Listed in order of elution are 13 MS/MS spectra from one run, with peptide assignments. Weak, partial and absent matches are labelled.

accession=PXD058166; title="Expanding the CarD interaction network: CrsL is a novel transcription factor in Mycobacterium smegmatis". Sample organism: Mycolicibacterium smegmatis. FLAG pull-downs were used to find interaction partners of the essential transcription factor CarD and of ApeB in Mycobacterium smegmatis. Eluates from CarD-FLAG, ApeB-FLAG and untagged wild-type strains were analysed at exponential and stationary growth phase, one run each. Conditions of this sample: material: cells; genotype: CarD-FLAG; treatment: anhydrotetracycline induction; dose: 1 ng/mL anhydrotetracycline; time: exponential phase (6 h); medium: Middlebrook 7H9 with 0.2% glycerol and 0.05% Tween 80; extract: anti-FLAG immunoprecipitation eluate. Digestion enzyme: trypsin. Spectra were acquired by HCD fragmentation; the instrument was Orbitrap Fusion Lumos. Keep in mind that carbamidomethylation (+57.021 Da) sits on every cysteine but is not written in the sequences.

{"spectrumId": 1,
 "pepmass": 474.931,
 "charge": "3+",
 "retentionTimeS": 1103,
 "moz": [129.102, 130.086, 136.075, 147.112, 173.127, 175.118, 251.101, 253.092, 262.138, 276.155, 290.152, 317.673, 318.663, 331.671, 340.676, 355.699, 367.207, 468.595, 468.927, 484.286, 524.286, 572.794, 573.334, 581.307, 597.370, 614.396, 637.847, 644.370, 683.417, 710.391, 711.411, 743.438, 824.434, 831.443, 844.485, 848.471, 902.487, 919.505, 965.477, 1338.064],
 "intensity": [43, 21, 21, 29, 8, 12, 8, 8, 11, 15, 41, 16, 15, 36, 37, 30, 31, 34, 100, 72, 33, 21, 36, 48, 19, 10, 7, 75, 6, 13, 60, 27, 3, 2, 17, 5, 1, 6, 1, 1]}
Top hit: REGVHTVGELVAR
Certainty: 90%
Runners-up: none found
Bond coverage: 5 of 12
Peak labels: 175.118 = y1, 290.152 = b5++, 331.671 = b6-H2O++, 340.676 = b6++, 468.927 = precursor-H2O+++, 644.370 = y6, 743.438 = y7, 844.485 = y8, 965.477 = b9
Looks chimeric with: RLVDLNHAQNIK, 3+, precursor 474.27. Ions: 147.112 = y1, 484.286 = b4, 573.334 = y5, 597.370 = b5, 710.391 = y6, 711.411 = b6, 824.434 = y7, 848.471 = b7, 919.505 = b8

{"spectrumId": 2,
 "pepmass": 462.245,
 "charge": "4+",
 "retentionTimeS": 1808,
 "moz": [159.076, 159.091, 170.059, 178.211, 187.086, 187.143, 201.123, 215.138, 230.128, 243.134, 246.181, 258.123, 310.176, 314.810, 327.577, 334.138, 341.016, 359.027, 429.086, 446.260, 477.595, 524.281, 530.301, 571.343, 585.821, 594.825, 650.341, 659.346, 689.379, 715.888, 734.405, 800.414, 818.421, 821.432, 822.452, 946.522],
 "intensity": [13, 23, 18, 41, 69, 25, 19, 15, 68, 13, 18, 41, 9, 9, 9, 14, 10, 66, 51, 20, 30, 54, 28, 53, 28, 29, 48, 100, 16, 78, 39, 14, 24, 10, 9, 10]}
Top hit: AWGTIEELKEKDEAVK
Certainty: 99%
Runners-up: none found
Bond coverage: 10 of 15
Peak labels: 159.076 = GT internal, 159.091 = Imm-W, 187.143 = TI-CO internal, 215.138 = TI internal, 230.128 = a2, 243.134 = IE internal, 246.181 = y2, 258.123 = b2, 446.260 = y4, 477.595 = y12+++, 530.301 = y9++, 585.821 = y10-H2O++, 594.825 = y10++, 650.341 = y11-H2O++, 659.346 = y11++, 689.379 = y6, 715.888 = y12++, 800.414 = y7-H2O, 818.421 = y7, 946.522 = y8

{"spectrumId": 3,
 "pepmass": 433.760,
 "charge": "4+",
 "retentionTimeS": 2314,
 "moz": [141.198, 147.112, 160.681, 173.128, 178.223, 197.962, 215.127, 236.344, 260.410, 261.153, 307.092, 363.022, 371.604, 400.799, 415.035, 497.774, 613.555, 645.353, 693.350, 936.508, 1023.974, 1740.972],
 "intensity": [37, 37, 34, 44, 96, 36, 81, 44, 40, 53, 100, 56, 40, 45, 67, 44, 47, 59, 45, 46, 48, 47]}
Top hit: IGVKVWIYKGDIVGGK
Certainty: 90%
Runners-up: none found
Bond coverage: 4 of 15
Peak labels: 147.112 = y1, 261.153 = y3, 645.353 = y7, 936.508 = y9

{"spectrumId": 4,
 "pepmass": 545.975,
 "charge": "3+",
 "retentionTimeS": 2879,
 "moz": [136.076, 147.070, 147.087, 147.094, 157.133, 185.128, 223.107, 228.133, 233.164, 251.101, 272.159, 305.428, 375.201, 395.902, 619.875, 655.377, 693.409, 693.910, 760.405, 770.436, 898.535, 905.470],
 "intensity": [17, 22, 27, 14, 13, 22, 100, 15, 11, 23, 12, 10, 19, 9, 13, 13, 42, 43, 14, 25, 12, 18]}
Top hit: SYFLNIKGPELLNK
Certainty: 90%
Runners-up: none found
Bond coverage: 4 of 13
Peak labels: 136.076 = Imm-Y, 223.107 = a2, 228.133 = LN internal, 251.101 = b2, 375.201 = FLN internal, 619.875 = y11++, 693.409 = y12++, 693.910 = y12++ 13C, 770.436 = y7, 898.535 = y8

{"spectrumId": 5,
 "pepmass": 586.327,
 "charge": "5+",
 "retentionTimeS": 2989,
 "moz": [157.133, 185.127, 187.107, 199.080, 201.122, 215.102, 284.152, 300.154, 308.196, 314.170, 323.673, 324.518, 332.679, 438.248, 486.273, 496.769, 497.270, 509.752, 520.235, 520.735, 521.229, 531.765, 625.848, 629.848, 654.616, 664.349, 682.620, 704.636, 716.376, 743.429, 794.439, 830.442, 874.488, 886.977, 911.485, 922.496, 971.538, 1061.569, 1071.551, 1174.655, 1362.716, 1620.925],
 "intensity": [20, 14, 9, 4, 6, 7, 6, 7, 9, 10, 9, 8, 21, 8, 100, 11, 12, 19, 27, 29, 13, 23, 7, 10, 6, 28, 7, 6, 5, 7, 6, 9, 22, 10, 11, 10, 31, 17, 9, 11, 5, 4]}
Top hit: LAEVAGELIDKLHTGGPAALPPLPHSAPR
Certainty: 90%
Runners-up: none found
Bond coverage: 8 of 28
Peak labels: 157.133 = a2, 185.127 = b2, 284.152 = y5++, 300.154 = AEV internal, 308.196 = LPP internal, 314.170 = b3, 323.673 = y6-H2O++, 324.518 = y9+++, 332.679 = y6++, 486.273 = y9++, 664.349 = y6, 874.488 = y8, 886.977 = b18++, 922.496 = b19++, 971.538 = y9

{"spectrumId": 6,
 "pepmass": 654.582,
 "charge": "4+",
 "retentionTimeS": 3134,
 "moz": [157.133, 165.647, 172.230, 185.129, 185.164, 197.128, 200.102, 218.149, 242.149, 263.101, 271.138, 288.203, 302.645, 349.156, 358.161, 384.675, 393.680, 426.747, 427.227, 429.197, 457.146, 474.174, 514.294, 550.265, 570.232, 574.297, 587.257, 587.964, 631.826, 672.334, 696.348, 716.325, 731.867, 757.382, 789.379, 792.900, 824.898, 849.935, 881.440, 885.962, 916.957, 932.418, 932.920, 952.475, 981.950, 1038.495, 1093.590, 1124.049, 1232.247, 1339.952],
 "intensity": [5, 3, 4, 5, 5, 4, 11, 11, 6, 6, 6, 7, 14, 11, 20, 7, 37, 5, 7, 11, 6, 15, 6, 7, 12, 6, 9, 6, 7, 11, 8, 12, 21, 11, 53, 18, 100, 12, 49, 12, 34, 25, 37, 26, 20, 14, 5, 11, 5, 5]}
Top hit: AAGAVGLIVTTDWSFSHGRDWGSPK
Certainty: 90%
Runners-up: none found
Bond coverage: 7 of 24
Peak labels: 200.102 = b3, 271.138 = b4, 427.227 = b6, 574.297 = y5, 932.418 = y16++, 932.920 = y16++ 13C, 981.950 = y17++, 1038.495 = y18++

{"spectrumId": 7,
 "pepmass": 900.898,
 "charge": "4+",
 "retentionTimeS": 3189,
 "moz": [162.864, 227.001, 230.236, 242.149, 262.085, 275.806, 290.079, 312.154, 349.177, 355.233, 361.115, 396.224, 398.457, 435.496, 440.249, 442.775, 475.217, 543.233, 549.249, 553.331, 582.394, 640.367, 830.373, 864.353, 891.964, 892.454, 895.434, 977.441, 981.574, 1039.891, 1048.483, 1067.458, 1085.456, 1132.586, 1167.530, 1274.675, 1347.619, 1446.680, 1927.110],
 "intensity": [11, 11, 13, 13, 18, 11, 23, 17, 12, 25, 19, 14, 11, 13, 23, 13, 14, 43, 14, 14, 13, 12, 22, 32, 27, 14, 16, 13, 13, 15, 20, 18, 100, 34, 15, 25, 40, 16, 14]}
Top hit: CEACSGDGTIKIEM(+15.99)NFLPDVYVPCEVCHGAR
Certainty: 60%
Runners-up: none found
Peak labels: 262.085 = a2, 290.079 = b2, 312.154 = PDV internal, 361.115 = b3, 475.217 = PDVY internal, 543.233 = y9++, 1067.458 = y9-H2O, 1085.456 = y9

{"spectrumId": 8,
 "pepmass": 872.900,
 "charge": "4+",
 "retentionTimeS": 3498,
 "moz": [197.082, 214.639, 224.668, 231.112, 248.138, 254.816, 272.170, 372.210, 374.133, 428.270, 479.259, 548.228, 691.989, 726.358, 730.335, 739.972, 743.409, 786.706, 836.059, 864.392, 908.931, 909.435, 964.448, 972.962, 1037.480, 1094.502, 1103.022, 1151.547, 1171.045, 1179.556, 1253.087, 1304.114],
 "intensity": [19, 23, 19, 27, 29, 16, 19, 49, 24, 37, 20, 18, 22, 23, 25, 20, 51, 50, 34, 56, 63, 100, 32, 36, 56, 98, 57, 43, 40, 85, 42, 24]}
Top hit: QFDGTGNYTFGLNEQSMFHEIDVDSIDRPR
Certainty: 90%
Runners-up: none found
Bond coverage: 11 of 29
Peak labels: 214.639 = y3++, 248.138 = a2, 272.170 = y2, 372.210 = y6++, 374.133 = b3-NH3, 428.270 = y3, 479.259 = y8++, 691.989 = y17+++, 726.358 = y12++, 743.409 = y6, 786.706 = y20+++, 908.931 = y15++, 909.435 = y15++ 13C, 964.448 = y16-NH3++, 972.962 = y16++, 1037.480 = y17++, 1094.502 = y18++, 1171.045 = y20-NH3++, 1179.556 = y20++, 1253.087 = y21++

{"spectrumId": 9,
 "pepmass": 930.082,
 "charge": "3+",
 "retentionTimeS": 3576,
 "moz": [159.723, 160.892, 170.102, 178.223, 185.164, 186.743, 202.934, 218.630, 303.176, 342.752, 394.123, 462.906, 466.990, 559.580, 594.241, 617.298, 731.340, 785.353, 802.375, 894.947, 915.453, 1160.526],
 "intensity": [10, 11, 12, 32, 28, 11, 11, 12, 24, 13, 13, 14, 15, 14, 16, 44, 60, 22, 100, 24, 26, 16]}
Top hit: LVDYDFTAAM(+15.99)EDELDEIANGQEQR
Certainty: 60%
Runners-up: none found
Peak labels: 185.164 = a2, 303.176 = y2, 394.123 = DYD internal, 617.298 = y5, 731.340 = y6, 785.353 = y7-NH3, 802.375 = y7, 915.453 = y8

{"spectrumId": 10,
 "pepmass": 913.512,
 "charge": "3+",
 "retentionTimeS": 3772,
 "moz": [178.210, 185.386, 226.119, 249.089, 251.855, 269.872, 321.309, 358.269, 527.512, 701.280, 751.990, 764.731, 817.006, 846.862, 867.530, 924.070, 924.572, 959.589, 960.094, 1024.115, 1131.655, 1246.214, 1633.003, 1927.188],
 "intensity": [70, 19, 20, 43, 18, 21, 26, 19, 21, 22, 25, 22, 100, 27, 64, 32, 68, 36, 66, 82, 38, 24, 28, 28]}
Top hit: M(+15.99)TTQDVEAITPQTLINIRPVVAAIK
Certainty: 90%
Runners-up: none found
Bond coverage: 6 of 24
Peak labels: 226.119 = PQ internal, 249.089 = b2, 817.006 = y15++, 867.530 = y16++, 924.070 = y17++, 924.572 = y17++ 13C, 959.589 = y18++, 960.094 = y18++ 13C, 1024.115 = y19++, 1633.003 = y15

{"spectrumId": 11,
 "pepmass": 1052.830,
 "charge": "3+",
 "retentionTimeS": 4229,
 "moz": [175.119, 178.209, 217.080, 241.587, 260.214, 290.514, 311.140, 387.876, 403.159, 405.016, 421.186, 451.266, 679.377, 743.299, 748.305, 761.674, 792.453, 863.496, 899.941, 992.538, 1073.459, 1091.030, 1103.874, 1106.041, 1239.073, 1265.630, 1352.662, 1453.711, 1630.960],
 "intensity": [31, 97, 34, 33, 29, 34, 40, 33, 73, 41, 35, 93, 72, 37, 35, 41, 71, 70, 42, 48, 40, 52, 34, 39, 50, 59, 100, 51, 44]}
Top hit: FGFSEIM(+15.99)MGTLEKDTTSGTDEALLDIYR
Certainty: 50%
Runners-up: FGFSEIMM(+15.99)GTLEKDTTSGTDEALLDIYR (40%)
The fragments leave the site open.
Peak labels for the leading candidate: 175.119 = y1, 217.080 = SE internal, 421.186 = b4-H2O, 451.266 = y3, 679.377 = y5, 792.453 = y6, 863.496 = y7, 992.538 = y8, 1091.030 = y20-NH3++, 1265.630 = y11, 1352.662 = y12, 1453.711 = y13

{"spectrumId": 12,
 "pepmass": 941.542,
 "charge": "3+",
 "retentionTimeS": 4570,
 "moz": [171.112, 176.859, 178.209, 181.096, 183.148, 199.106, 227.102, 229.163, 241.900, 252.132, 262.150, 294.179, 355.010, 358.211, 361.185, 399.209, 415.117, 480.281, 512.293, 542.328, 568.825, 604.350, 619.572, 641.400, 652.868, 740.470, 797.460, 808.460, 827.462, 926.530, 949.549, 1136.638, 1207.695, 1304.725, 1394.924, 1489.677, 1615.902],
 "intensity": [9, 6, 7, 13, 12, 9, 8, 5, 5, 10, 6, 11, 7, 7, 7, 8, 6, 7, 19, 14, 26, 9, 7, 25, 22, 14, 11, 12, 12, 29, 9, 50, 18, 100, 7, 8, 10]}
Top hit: VPIFIAVGEPIAPTLPAPELTALLHSR
Certainty: 90%
Runners-up: none found
Bond coverage: 10 of 26
Peak labels: 171.112 = AV internal, 181.096 = PT-H2O internal, 199.106 = PT internal, 227.102 = EP internal, 262.150 = y2, 358.211 = PIF internal, 399.209 = y3, 480.281 = PIAPT internal, 512.293 = y4, 542.328 = PIFIA internal, 568.825 = y10++, 641.400 = b6, 652.868 = y12++, 740.470 = b7, 797.460 = y7, 808.460 = y15++, 926.530 = b9, 1136.638 = y10, 1207.695 = b12, 1304.725 = y12, 1615.902 = y15

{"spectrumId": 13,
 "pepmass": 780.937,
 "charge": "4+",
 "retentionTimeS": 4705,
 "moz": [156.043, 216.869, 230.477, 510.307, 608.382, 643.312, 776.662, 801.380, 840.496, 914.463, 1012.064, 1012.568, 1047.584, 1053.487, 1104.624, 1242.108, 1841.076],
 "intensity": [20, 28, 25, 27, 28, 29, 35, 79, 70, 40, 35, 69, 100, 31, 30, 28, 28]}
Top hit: IRAELPPLAGIAHLAGVLDDALLSAQNPER
Certainty: 60%
Runners-up: none found
Peak labels: 643.312 = y5, 801.380 = y7, 840.496 = b17++, 914.463 = y8, 1012.064 = b20++, 1012.568 = b20++ 13C, 1047.584 = b21++